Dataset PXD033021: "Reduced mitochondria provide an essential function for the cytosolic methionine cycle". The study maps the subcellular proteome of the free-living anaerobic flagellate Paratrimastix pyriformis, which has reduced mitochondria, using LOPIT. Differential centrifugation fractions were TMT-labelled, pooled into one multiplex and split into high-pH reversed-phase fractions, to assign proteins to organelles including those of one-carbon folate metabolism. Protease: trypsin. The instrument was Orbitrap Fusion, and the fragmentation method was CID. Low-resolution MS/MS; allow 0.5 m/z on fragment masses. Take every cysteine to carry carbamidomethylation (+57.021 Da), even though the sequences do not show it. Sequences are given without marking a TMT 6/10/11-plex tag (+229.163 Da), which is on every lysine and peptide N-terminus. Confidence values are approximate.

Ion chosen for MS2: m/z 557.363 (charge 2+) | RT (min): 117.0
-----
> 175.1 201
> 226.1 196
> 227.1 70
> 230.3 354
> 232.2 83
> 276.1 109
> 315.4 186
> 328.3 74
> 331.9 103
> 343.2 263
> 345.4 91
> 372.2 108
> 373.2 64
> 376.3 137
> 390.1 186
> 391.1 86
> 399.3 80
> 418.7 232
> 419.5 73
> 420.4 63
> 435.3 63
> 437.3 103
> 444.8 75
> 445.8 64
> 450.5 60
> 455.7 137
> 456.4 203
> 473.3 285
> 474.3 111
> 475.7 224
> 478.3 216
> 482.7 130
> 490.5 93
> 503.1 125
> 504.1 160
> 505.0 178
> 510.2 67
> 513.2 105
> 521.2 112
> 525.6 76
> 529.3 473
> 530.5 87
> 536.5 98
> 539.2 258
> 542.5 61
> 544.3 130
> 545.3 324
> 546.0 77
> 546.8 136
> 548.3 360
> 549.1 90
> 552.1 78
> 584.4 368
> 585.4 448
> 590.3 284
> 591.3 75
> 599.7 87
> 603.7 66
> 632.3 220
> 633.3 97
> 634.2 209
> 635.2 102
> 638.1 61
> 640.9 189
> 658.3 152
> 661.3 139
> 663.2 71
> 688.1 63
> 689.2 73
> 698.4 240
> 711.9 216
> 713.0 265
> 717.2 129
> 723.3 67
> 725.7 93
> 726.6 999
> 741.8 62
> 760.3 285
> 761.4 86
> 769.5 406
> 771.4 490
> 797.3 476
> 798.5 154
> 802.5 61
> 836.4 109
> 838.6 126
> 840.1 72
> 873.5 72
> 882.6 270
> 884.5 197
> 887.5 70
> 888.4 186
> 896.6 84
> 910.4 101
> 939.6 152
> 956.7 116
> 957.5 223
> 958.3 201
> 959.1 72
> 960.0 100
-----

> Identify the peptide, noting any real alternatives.
ILEIAIGR [99%]

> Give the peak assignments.
y7 771.4
y5 529.3
b3 585.4
b5 769.5
precursor-H2O(2+) 548.3
b6 882.6
b1 343.2
b4 698.4
b2 456.4
y1 175.1
b7 939.6
y6 658.3
y3 345.4
y5 isotope 530.5
y2 232.2
y4-NH3 399.3
y3-NH3 328.3

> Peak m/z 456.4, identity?
You are looking at b2 at m/z 456.4, which corresponds to the first 2 residues (IL), charge 1+.

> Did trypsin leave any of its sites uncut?
None.